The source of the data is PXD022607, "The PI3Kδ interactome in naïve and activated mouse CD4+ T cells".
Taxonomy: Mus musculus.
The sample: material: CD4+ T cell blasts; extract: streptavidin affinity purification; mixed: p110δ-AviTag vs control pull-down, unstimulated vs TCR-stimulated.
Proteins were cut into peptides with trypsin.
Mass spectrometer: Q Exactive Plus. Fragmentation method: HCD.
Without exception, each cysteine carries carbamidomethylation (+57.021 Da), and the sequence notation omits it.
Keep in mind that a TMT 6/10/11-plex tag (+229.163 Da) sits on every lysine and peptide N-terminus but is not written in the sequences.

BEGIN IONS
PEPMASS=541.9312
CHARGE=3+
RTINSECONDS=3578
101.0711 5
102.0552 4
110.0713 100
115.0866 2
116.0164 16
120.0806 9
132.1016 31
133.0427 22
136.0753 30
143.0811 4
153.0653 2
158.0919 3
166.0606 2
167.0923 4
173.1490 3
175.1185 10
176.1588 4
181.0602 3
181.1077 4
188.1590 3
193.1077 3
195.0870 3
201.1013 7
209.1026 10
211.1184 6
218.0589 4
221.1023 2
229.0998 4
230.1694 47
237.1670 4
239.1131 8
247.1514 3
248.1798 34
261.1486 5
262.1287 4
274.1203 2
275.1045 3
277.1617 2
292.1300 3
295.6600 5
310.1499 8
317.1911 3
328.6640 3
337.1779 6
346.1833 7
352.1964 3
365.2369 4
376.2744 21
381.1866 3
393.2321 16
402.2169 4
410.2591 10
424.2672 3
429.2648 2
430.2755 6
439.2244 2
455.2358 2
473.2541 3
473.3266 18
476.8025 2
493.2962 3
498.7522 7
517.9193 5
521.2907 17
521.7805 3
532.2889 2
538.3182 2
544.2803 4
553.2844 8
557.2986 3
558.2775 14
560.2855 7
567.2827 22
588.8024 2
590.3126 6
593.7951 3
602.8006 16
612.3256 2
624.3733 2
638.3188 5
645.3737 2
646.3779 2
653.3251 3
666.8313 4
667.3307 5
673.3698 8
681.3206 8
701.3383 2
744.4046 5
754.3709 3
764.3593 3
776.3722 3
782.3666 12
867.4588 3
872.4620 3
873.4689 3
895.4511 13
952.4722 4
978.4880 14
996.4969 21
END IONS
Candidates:
* YQCTLTHAAGCL, 99%
Elemental formula: C66[13C]4H111N18[15N]O21S2
Calculated monoisotopic mass: 1622.7748 Da
Error: -1.9 ppm
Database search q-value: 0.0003
From protein: Lymphocyte cytosolic protein 2 (Lcp2, Q60787)
Observed mass: 1622.772 Da
Identified fragments: 101.0711 -> imm Q, 110.0713 -> imm H, 115.0866 -> AA-CO internal, 132.1016 -> y1, 133.0427 -> imm C(cam), 136.0753 -> imm Y, 143.0811 -> AA internal, 181.1077 -> HA-CO internal, 209.1026 -> HA internal, 211.1184 -> TH-CO internal, 218.0589 -> GC internal, 221.1023 -> TH-H2O internal, 230.1694 -> tag ion, 239.1131 -> TH internal, 274.1203 -> y2-H2O, 292.1300 -> y2, 310.1499 -> THA internal, 352.1964 -> LTH internal, 365.2369 -> a1, 381.1866 -> THAA internal, 393.2321 -> b1, 493.2962 -> a2, 521.2907 -> b2, 558.2775 -> b7-H2O^2, 567.2827 -> b7^2, 593.7951 -> b8-H2O^2, 602.8006 -> b8^2, 638.3188 -> b9^2, 653.3251 -> a3, 666.8313 -> b10^2, 667.3307 -> b10^2+i, 681.3206 -> b3, 754.3709 -> a4, 764.3593 -> b4-H2O, 782.3666 -> b4, 867.4588 -> a5, 895.4511 -> b5, 978.4880 -> b6-H2O, 996.4969 -> b6